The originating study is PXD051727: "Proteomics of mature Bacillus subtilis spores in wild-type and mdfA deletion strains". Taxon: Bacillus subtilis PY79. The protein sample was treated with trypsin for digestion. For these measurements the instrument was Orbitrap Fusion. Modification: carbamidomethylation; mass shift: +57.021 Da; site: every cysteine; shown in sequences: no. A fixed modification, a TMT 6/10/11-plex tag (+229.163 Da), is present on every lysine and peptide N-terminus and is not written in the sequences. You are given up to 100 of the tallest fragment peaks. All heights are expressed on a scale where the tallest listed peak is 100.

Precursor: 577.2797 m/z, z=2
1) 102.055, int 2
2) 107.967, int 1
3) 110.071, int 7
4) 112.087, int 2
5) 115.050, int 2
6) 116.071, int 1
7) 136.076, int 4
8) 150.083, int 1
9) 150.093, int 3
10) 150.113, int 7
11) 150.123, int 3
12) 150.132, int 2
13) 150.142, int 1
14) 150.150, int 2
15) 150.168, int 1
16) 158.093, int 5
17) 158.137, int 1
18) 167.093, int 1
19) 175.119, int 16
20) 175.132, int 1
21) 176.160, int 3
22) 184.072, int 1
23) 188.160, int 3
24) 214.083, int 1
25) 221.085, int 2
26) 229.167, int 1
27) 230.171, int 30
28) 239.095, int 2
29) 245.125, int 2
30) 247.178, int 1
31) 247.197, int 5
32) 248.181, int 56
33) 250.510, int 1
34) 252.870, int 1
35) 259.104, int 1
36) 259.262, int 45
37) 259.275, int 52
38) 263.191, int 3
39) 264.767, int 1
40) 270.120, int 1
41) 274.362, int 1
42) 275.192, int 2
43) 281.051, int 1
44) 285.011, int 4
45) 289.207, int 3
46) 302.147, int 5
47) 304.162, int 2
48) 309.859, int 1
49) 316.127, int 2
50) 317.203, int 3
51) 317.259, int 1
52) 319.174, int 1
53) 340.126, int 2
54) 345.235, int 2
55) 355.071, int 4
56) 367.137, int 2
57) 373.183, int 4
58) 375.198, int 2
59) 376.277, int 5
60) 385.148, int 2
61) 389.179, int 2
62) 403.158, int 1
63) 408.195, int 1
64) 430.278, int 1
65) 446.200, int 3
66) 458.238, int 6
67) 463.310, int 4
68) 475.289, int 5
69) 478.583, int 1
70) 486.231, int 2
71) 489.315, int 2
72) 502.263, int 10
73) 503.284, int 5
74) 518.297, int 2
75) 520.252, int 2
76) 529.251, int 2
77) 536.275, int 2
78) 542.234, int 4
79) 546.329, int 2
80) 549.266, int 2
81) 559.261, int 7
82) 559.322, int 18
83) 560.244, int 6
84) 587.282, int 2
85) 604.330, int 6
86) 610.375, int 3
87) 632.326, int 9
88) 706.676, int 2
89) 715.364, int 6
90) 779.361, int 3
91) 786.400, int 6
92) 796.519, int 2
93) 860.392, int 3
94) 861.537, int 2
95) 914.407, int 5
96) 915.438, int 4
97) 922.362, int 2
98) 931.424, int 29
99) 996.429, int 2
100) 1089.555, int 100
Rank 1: SWEM[Oxidation]AER
Conf.: highly likely
Modifications: oxidation on M4; Molecular formula: C46[13C]4H77N12[15N]O16S; Calculated monoisotopic mass: 1152.5436 Da; Mass error: +1.0 ppm; Share of listed intensity explained: 19%; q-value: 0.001; Species: Bacillus subtilis; Measured neutral mass: 1152.545 Da; Residues whose order the peaks leave open: none
Ion assignments:
* 230.171 = tag ion
* 175.119 = y1
* 632.326 = b3
* 715.364 = b4-CH4SO
* 604.330 = a3
* 458.238 = y4-CH4SO
* 786.400 = b5-CH4SO
* 475.289 = a2
* 158.093 = y1-NH3
* 503.284 = b2
* 915.438 = b6-CH4SO
* 317.203 = b1
* 779.361 = b4
* 289.207 = a1
* 112.087 = immonium R-NH3
* 304.162 = y2
* 375.198 = y3
* 587.282 = y5-CH4SO
* 102.055 = immonium E